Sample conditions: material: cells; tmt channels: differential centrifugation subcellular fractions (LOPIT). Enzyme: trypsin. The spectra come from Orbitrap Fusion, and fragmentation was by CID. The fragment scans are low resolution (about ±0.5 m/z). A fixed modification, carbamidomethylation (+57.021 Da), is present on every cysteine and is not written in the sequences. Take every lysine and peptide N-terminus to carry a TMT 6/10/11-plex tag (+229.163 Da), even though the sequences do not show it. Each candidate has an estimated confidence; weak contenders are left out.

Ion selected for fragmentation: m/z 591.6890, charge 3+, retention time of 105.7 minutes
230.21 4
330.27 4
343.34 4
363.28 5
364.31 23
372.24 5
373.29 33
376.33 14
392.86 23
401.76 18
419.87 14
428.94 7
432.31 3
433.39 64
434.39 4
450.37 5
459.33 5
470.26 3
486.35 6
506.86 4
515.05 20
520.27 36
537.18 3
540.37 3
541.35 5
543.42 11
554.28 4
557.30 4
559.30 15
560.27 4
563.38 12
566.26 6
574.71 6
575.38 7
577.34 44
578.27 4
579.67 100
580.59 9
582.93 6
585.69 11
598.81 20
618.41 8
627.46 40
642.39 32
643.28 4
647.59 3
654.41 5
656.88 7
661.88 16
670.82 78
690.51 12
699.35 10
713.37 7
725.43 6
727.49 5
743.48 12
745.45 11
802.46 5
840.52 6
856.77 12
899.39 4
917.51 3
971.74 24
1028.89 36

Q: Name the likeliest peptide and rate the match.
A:
- TLVVTLDGPAGSGK | 99%

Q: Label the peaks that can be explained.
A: 376.33 -> y1, 433.39 -> y2, 520.27 -> y3, 577.34 -> y4, 745.45 -> y6, 373.29 -> y6++, 802.46 -> y7, 401.76 -> y7++, 917.51 -> y8, 459.33 -> y8++, 566.26 -> y10++, 543.42 -> b3, 642.39 -> b4, 743.48 -> b5, 856.77 -> b6, 971.74 -> b7, 486.35 -> b7++, 1028.89 -> b8, 515.05 -> b8++, 563.38 -> b9++, 598.81 -> b10++, 627.46 -> b11++, 670.82 -> b12++, 699.35 -> b13++, 559.30 -> y4-H2O, 727.49 -> y6-H2O, 392.86 -> y7-H2O++, 725.43 -> b5-H2O, 618.41 -> b11-H2O++, 661.88 -> b12-H2O++, 690.51 -> b13-H2O++, 585.69 -> parent-H2O+++, 434.39 -> y2 13C, 560.27 -> y4-H2O 13C, 578.27 -> y4 13C, 643.28 -> b4 13C